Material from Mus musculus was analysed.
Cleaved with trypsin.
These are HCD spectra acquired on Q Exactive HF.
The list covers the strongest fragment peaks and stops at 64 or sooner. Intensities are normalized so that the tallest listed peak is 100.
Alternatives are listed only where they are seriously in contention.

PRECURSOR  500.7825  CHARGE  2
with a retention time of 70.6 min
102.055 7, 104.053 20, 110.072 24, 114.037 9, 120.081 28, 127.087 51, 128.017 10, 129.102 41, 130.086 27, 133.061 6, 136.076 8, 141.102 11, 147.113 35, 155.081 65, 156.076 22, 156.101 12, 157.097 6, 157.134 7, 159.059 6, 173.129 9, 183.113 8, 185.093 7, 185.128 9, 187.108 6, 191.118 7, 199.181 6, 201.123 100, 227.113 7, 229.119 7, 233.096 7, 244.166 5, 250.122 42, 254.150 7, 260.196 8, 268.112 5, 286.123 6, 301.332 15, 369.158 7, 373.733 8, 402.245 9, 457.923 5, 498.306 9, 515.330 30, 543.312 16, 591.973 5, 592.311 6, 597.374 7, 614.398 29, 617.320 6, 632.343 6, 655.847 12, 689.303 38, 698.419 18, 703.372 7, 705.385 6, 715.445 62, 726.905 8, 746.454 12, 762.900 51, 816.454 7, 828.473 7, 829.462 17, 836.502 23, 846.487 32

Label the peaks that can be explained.
  133.061 y_1
  402.245 y_3
  515.330 y_4
  614.398 y_5
  715.445 y_6
  846.487 y_7
  155.081 b_2
  286.123 b_3
  229.119 y_2-NH3
  498.306 y_4-NH3
  597.374 y_5-NH3
  698.419 y_6-NH3
  828.473 y_7-H2O
  829.462 y_7-NH3
  268.112 b_3-H2O
  369.158 b_4-H2O
  127.087 a_2
  104.053 imm M

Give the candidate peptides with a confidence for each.
1. GPMTVLRLN (very high)

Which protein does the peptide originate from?
Gamma-aminobutyric acid receptor subunit alpha-1 (Gabra1, P62812), residues 105 to 113.

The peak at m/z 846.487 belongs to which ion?
m/z: 846.487 | Ion: y_7 | Description: the last 7 residues (MTVLRLN), charge 1+

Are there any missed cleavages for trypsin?
No cut occurred after R7, so the count is 1.

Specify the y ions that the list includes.
y1, y3, y4, y5, y6 and y7.